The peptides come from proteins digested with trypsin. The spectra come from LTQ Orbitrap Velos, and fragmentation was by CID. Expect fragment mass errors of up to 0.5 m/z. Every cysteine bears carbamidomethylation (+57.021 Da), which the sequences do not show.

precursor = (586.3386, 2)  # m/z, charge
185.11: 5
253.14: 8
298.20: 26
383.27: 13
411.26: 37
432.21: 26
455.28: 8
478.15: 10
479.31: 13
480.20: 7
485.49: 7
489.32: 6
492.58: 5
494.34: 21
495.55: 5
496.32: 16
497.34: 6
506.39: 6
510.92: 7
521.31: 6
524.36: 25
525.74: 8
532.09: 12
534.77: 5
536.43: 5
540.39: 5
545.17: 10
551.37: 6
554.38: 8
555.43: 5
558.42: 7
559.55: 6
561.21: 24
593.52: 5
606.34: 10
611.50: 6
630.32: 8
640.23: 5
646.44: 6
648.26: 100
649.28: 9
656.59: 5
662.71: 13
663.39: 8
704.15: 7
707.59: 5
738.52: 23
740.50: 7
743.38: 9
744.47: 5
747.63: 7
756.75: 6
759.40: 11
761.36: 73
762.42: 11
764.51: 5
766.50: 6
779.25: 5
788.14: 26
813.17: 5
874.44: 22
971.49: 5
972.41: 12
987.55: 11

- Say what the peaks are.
  432.21 [y3] | 561.21 [y4] | 648.26 [y5] | 761.36 [y6] | 874.44 [y7] | 987.55 [y8] | 494.34 [y8++] | 185.11 [b2] | 298.20 [b3] | 411.26 [b4] | 524.36 [b5] | 740.50 [b7] | 630.32 [y5-H2O] | 743.38 [y6-H2O] | 506.39 [b5-H2O] | 383.27 [a4] | 496.32 [a5] | 649.28 [y5 iso1] | 744.47 [y6-H2O iso1] | 762.42 [y6 iso1]

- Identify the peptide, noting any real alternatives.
  1. SPLLLSEEKR (99%)

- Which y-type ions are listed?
  y3, y4, y5, y6, y7 and y8.

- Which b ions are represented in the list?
  b2, b3, b4, b5 and b7.